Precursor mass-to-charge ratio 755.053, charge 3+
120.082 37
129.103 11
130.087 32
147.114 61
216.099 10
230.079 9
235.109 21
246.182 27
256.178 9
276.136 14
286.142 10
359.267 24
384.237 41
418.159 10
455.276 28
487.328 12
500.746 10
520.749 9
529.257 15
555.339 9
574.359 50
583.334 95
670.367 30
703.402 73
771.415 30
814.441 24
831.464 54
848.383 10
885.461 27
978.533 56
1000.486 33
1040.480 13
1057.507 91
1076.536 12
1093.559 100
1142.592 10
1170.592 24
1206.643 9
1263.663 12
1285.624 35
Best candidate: RVQAQSTNDGLDFQESQLVK
Probability: 0.99
Molecular formula: C95H155N29O35
Share of listed intensity explained: 97%
Taxon: Homo sapiens
Precursor neutral mass: 2262.137 Da
Residues whose order the peaks leave open: R1-V2
Fragment annotation:
- Imm-F, 120.082
- y1-H2O, 129.103
- y1-NH3, 130.087
- y1, 147.114
- int QS, 216.099
- int ND, 230.079
- y2, 246.182
- b2, 256.178
- int FQ, 276.136
- int DGL, 286.142
- y3, 359.267
- b3, 384.237
- int STND, 418.159
- b4, 455.276
- y4, 487.328
- b9^2, 500.746
- b10-NH3^2, 520.749
- b10^2, 529.257
- a5, 555.339
- y5, 574.359
- b5, 583.334
- b6, 670.367
- y6, 703.402
- b7, 771.415
- y7-NH3, 814.441
- y7, 831.464
- b8, 885.461
- y8, 978.533
- b9, 1000.486
- b10-NH3, 1040.480
- b10, 1057.507
- y9-NH3, 1076.536
- y9, 1093.559
- a11, 1142.592
- b11, 1170.592
- y10, 1206.643
- y11, 1263.663
- b12, 1285.624

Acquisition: Organism(s): Homo sapiens. Fragmentation by HCD.